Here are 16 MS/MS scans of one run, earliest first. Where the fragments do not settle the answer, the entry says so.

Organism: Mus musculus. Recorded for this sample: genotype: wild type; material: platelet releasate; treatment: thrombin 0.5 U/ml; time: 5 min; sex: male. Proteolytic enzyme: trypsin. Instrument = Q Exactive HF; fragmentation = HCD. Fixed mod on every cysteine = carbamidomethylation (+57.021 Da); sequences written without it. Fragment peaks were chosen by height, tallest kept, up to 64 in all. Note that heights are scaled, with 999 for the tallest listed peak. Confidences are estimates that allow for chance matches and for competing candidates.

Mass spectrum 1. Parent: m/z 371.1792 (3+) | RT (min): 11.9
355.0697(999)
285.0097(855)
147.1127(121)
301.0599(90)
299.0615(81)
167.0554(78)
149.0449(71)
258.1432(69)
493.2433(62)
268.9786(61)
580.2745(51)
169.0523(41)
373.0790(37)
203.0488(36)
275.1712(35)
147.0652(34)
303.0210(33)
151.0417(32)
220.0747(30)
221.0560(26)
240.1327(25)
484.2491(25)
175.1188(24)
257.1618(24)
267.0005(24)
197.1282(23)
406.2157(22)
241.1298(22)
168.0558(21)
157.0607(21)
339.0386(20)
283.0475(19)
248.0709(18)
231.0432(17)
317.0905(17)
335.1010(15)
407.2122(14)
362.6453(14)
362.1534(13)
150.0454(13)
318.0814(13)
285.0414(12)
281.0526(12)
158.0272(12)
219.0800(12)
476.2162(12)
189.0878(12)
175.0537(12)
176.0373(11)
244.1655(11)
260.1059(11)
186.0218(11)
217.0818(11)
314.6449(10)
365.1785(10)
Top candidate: unassigned
Observed mass: 1110.516 Da

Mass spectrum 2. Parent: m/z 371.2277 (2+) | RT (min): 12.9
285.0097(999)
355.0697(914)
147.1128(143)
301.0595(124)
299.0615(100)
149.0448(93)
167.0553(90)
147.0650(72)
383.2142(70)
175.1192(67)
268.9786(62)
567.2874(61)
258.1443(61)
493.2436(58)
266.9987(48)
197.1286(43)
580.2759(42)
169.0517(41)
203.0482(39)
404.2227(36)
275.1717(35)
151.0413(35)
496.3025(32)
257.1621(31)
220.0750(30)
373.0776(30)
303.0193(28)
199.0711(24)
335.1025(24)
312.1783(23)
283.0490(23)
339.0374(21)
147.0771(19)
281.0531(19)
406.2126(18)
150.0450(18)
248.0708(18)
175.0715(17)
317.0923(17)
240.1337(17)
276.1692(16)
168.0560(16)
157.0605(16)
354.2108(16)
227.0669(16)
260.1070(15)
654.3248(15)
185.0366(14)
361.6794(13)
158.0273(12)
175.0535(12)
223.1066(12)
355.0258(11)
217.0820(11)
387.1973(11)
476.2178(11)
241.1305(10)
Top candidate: none found
Observed mass: 740.441 Da

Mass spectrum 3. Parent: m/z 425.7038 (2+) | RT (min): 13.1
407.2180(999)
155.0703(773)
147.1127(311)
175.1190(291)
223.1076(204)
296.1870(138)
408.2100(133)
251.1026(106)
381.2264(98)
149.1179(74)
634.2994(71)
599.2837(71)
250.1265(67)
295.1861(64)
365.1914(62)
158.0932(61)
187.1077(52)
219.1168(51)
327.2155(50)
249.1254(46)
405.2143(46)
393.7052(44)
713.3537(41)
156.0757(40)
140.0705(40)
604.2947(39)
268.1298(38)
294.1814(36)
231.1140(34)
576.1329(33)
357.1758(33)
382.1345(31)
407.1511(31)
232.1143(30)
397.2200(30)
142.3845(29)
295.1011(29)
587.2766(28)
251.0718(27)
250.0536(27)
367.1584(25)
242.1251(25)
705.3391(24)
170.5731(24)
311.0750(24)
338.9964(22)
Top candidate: none found
Observed mass: 849.393 Da

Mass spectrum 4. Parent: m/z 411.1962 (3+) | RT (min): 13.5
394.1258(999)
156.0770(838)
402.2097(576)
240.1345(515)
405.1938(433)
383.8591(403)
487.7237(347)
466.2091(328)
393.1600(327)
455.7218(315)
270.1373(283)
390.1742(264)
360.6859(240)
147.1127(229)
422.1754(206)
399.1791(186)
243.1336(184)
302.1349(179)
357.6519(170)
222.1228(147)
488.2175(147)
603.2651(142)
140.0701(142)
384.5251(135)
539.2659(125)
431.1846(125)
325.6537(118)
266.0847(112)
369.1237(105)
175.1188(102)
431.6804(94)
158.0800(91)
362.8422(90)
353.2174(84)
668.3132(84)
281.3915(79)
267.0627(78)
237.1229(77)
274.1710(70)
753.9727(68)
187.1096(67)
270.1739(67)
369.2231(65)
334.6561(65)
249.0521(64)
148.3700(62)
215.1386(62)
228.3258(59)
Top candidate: EKIEEHGSM[Oxidation]R (prob. 85%)
Mass error: +0.4 ppm | Observed mass: 1230.567 Da
Peak annotations:
  402.2097 y4-CH4SO
  240.1345 b2-H2O
  405.1938 p-H2O^3+
  487.7237 y8^2+
  466.2091 y4
  455.7218 b8^2+
  270.1373 y5-CH4SO^2+
  422.1754 y7-H2O^2+
  399.1791 y7-CH4SO^2+
  302.1349 y5^2+
  357.6519 y6-H2O^2+
  603.2651 y5
  539.2659 y5-CH4SO
  431.1846 y7^2+
  175.1188 y1
  353.2174 b3-H2O
  668.3132 y6-CH4SO

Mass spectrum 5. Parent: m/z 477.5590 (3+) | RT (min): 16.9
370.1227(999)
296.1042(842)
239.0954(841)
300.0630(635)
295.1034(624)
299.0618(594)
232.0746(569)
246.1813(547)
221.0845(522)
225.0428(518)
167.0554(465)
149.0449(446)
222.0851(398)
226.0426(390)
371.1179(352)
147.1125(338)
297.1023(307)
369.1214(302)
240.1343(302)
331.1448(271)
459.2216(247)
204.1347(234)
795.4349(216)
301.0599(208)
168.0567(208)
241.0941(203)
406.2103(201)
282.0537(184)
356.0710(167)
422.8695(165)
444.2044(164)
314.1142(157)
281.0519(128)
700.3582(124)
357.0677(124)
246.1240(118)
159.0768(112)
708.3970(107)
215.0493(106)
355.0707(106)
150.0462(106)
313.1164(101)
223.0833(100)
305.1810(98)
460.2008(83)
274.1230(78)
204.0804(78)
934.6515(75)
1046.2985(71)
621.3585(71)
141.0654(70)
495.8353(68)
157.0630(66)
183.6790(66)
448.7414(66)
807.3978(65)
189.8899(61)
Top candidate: no peptide assigned
Observed mass: 1429.655 Da

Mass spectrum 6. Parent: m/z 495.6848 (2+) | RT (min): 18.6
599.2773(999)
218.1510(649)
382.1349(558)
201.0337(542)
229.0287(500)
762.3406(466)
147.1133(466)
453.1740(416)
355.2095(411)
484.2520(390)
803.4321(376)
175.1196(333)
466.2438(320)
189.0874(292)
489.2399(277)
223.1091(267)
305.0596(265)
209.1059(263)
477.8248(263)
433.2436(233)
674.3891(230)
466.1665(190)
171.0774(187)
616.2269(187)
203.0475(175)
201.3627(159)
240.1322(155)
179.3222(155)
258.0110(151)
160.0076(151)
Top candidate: none found
Observed mass: 989.355 Da

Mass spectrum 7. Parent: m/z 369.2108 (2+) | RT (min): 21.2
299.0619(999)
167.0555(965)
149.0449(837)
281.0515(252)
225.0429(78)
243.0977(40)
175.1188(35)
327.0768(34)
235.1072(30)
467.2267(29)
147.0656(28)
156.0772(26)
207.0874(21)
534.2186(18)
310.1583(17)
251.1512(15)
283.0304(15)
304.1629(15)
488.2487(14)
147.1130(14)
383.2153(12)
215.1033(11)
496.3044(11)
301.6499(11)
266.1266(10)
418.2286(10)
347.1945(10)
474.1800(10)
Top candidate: unidentified
Observed mass: 736.407 Da

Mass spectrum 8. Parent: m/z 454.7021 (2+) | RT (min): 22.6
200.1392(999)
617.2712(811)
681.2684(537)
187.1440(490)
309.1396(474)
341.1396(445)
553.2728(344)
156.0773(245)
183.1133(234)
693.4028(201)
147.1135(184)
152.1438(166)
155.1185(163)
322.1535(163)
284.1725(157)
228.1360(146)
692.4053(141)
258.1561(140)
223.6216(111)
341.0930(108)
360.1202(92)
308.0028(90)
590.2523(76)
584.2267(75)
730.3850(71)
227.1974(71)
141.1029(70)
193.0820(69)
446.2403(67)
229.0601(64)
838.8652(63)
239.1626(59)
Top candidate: unknown
Observed mass: 907.390 Da

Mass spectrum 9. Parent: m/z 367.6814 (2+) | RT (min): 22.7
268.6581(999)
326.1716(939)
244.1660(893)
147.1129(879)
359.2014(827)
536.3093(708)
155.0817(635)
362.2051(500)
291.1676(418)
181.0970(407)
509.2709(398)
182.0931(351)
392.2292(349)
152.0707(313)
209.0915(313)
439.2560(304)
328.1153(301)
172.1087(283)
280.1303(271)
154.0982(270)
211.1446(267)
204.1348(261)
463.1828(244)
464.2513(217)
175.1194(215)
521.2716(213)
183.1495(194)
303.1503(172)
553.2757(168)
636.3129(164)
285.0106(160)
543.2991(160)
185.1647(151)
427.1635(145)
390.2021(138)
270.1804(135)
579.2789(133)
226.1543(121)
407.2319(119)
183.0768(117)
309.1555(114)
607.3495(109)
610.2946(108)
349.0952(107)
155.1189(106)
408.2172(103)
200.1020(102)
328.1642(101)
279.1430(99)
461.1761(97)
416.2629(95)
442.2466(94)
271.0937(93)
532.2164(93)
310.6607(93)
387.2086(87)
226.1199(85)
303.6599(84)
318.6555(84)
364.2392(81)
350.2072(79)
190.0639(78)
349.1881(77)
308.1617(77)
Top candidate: unidentified
Observed mass: 733.348 Da

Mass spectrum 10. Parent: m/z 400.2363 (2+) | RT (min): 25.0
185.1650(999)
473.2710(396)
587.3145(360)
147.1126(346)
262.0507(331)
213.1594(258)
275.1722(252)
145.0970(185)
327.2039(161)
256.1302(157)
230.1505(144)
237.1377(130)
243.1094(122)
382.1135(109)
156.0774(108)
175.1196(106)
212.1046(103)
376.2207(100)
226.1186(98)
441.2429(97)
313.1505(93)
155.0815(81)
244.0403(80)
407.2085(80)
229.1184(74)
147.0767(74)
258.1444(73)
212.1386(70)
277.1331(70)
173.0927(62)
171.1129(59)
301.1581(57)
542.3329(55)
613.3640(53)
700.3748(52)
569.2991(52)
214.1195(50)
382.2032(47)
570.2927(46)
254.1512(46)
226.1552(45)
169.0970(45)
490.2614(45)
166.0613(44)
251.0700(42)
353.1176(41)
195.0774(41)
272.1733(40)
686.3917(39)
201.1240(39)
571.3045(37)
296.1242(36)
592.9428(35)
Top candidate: LVNPTKQ (prob. 95%)
Mass error: -2.4 ppm | Protein: Thyroxine-binding globulin (Serpina7, P61939) | Position in protein: 412-418 | Observed mass: 798.458 Da
Peak annotations:
  185.1650 a2
  473.2710 y4
  587.3145 y5
  213.1594 b2
  275.1722 y2
  327.2039 b3
  230.1505 internal TK
  237.1377 y4^2+
  212.1046 internal NP
  376.2207 y3
  441.2429 internal NPTK
  313.1505 internal NPT
  147.0767 y1
  258.1444 y2-NH3
  212.1386 internal TK-H2O
  569.2991 y5-H2O
  214.1195 internal VN
  570.2927 y5-NH3
  686.3917 y6

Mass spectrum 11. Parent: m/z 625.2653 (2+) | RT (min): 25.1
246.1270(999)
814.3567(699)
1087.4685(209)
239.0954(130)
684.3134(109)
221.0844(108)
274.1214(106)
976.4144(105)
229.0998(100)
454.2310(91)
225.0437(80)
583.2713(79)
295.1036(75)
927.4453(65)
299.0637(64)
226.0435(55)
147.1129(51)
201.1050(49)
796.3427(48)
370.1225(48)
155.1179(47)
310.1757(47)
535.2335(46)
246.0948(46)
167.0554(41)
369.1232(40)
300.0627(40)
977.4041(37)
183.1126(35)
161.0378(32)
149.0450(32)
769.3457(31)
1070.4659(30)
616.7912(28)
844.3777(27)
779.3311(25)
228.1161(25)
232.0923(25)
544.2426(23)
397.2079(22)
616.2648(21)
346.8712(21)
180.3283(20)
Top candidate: not identified
Observed mass: 1248.516 Da

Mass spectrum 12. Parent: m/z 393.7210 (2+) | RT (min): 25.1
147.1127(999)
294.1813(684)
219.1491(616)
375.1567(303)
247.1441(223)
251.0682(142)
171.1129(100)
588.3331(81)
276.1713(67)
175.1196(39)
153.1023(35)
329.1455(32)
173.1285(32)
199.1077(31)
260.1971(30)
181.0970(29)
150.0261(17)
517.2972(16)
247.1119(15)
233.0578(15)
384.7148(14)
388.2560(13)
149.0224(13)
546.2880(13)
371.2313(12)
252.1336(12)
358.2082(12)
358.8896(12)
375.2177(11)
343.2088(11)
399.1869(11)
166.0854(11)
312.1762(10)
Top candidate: no confident match
Observed mass: 785.427 Da

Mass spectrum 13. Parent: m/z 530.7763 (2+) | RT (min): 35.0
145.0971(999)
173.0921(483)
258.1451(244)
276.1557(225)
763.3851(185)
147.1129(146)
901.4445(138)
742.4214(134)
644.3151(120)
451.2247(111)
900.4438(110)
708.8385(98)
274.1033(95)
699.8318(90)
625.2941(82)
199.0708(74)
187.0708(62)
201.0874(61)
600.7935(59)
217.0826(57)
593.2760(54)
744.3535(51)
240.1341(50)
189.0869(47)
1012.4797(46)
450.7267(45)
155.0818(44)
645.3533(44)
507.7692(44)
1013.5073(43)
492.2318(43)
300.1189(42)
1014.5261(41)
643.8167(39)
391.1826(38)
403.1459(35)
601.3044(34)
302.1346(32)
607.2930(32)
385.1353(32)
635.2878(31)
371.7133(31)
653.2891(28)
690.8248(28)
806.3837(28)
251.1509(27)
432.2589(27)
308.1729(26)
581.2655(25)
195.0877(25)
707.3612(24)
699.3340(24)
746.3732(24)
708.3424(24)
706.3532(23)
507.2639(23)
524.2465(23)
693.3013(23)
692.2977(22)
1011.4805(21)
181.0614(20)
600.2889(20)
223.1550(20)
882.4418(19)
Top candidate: not identified
Observed mass: 1059.538 Da

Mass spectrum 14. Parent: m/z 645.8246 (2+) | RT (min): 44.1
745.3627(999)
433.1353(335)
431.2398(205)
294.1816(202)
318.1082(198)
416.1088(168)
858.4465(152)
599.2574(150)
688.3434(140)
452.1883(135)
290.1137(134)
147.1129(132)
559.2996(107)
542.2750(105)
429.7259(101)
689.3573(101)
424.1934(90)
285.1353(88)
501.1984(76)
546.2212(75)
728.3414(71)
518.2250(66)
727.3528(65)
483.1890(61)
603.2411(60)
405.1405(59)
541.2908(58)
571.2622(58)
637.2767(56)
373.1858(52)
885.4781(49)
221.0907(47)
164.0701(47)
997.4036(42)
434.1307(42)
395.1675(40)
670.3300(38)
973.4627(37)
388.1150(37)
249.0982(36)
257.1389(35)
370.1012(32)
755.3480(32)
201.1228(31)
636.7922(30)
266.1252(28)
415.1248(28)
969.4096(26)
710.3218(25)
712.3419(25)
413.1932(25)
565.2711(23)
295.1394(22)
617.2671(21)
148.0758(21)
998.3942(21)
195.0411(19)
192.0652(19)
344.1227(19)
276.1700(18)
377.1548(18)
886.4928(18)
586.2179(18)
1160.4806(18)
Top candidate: YGGQPVPNFPSK (prob. 30%)
Observed mass: 1289.635 Da
Peak annotations:
  147.1129 y1
  689.3573 y6
  885.4781 y8
  221.0907 b2

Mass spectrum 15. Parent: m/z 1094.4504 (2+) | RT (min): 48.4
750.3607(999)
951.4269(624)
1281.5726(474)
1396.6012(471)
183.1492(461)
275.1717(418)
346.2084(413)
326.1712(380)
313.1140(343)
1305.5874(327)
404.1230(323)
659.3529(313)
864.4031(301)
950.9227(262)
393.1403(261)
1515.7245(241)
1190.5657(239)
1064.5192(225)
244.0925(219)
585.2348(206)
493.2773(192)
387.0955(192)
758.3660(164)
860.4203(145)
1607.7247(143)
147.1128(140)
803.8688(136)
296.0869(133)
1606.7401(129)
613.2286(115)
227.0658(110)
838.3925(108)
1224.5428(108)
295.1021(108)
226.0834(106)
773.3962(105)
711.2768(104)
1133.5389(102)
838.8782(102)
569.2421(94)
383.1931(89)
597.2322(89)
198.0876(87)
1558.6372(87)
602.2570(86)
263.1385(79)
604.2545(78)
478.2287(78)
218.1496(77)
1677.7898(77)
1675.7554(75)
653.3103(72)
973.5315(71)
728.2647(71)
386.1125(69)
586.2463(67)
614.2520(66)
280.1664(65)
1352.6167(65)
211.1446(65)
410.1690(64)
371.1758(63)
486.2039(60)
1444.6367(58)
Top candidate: none found
Observed mass: 2186.886 Da

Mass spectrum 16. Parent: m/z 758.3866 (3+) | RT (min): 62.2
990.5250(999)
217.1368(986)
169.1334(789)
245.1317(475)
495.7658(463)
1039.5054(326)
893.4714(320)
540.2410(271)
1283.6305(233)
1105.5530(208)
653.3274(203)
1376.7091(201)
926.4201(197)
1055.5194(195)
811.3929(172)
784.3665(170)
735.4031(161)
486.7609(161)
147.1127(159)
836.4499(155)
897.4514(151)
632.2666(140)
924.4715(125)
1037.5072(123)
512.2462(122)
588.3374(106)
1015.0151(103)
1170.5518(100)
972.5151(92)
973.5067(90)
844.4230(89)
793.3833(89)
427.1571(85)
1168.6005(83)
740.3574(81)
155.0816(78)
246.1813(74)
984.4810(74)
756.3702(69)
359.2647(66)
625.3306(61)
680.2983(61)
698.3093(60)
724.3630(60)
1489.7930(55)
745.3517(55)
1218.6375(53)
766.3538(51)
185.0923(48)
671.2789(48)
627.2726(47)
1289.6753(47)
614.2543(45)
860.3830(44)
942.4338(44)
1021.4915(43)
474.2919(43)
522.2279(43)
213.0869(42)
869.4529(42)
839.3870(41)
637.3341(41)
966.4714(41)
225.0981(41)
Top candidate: LMLSDSHISAIDPGTFNDLVK (prob. 99%)
Mass error: -1.3 ppm | Protein: Platelet glycoprotein V (Gp5, Q9QZU3) | Position in protein: 79-99 | Observed mass: 2272.138 Da
Peak annotations:
  990.5250 y9
  217.1368 a2
  245.1317 b2
  495.7658 y9^2+
  893.4714 y8
  1283.6305 b12
  1105.5530 y10
  1376.7091 y13
  1055.5194 b10
  784.3665 b7
  735.4031 y6
  486.7609 y9-H2O^2+
  147.1127 y1
  836.4499 y7
  897.4514 b8
  632.2666 internal PGTFND
  1037.5072 b10-H2O
  588.3374 y5
  1015.0151 y19^2+
  972.5151 y9-H2O
  973.5067 y9-NH3
  427.1571 internal SDSH
  1168.6005 b11
  155.0816 internal PG
  246.1813 y2
  984.4810 b9
  756.3702 a7
  359.2647 y3
  1489.7930 y14
  1218.6375 y11
  766.3538 b7-H2O
  185.0923 internal DP-CO
  1289.6753 y12
  474.2919 y4
  213.0869 internal DP
  869.4529 a8
  966.4714 b9-H2O
  225.0981 internal SH